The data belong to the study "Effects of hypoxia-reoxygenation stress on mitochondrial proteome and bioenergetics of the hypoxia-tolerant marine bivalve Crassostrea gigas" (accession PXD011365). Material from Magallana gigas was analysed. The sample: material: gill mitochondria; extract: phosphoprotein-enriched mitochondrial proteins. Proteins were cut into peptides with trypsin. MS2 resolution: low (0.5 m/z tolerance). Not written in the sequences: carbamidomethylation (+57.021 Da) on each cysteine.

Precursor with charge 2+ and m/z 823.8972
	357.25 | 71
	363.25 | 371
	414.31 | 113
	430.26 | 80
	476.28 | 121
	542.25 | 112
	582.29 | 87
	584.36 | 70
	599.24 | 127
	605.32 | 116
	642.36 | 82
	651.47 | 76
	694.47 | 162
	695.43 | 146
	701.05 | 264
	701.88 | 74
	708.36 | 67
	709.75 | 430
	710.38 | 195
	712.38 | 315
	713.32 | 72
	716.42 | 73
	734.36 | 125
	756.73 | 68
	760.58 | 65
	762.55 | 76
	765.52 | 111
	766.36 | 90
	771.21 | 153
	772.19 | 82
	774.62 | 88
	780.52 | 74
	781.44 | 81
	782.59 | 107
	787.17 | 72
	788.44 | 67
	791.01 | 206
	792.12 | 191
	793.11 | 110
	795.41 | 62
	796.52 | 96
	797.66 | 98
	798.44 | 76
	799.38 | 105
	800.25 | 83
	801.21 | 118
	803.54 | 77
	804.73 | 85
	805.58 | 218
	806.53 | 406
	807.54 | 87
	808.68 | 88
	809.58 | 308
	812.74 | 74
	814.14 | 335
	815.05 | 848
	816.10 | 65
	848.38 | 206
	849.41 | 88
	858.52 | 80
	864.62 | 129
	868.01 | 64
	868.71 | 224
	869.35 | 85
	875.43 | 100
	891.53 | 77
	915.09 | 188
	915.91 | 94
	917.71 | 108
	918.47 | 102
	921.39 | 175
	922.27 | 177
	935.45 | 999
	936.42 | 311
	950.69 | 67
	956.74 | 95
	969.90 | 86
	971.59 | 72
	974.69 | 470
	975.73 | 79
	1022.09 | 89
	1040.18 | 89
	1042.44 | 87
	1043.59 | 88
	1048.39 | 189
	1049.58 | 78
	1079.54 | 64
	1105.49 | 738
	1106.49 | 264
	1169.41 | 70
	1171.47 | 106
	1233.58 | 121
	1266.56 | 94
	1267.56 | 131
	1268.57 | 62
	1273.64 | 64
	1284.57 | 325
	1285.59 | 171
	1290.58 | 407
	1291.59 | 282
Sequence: DLQGQGLSNEEISEK
Assignment confidence: 0.99
Modified residues: none
Molecular formula: C67H111N19O29
Calculated mass: 1645.7795 Da
Error: +0.2 ppm
Explained intensity: 49%
Bond coverage: 11 of 14
Observed mass: 1645.780 Da
Order not fixed by the main ion series: D1-L2, S13-K15
Assigned peaks:
363.25 y3
476.28 y4
605.32 y5
734.36 y6
848.38 y7
935.45 y8
1048.39 y9
1105.49 y10
1233.58 y11
1290.58 y12
709.75 y13++
357.25 b3
414.31 b4
542.25 b5
599.24 b6
712.38 b7
799.38 b8
1042.44 b10
1171.47 b11
1284.57 b12
1273.64 y12-NH3
582.29 b6-NH3
781.44 b8-H2O
1266.56 b12-H2O
1267.56 b12-NH3
815.05 precursor-H2O++
713.32 b7 iso1
849.41 y7 iso1
936.42 y8 iso1
1049.58 y9 iso1
1106.49 y10 iso1
1268.57 b12-NH3 iso1
1285.59 b12 iso1
1291.59 y12 iso1